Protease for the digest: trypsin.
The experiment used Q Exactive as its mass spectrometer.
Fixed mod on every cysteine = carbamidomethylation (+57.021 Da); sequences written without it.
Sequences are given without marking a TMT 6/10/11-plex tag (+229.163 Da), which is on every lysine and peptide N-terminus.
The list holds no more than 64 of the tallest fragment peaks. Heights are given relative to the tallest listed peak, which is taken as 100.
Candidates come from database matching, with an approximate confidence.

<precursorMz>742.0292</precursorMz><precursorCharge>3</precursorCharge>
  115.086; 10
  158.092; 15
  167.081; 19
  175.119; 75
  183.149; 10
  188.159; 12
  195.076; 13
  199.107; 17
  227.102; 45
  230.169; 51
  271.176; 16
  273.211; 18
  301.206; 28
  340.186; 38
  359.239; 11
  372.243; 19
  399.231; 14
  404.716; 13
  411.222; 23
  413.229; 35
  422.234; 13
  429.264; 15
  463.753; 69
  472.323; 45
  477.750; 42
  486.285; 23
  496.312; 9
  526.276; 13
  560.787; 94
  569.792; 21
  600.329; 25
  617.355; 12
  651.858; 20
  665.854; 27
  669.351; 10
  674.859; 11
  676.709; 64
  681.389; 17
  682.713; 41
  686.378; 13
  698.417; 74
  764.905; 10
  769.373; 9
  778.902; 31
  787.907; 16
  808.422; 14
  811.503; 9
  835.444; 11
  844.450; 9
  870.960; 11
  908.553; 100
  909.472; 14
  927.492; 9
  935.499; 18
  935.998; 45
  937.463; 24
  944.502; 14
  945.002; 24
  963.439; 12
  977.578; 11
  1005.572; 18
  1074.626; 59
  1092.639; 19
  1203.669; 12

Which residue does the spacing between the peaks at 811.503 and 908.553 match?
Difference 97.050, in line with proline (P) (residue mass 97.053).

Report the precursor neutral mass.
2223.066 Da, the result of (m/z minus 1.00728) times 3.

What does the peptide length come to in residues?
Residues: 18.

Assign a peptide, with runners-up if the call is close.
- AAGGNS[+79.9663]REPS[+79.9663]PLPELALR (confidence 99%)

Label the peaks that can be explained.
m/z 175.119: y1
m/z 359.239: y3
m/z 472.323: y4
m/z 698.417: y6
m/z 811.503: y7
m/z 908.553: y8
m/z 301.206: b1
m/z 372.243: b2
m/z 429.264: b3
m/z 486.285: b4
m/z 600.329: b5
m/z 158.092: y1-NH3
m/z 271.176: y2-NH3
m/z 681.389: y6-NH3
m/z 977.578: y9-H3PO4
m/z 1074.626: y10-H3PO4
m/z 1203.669: y11-H3PO4
m/z 669.351: b6-H3PO4
m/z 413.229: b7-H3PO4++
m/z 477.750: b8-H3PO4++
m/z 526.276: b9-H3PO4++
m/z 273.211: a1
m/z 199.107: internal EP-CO
m/z 227.102: internal EP
m/z 340.186: internal LPE
m/z 411.222: internal PELA
m/z 230.169: intact tag

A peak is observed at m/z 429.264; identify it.
At m/z 429.264: b3, corresponding to the first 3 residues (AAG), charge 1+.

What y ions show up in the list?
y1, y3, y4, y6, y7 and y8.

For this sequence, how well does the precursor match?
The m/z should be 742.0290 in theory, so the error is +0.2 ppm.

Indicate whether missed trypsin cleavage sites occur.
1 in total, after R7.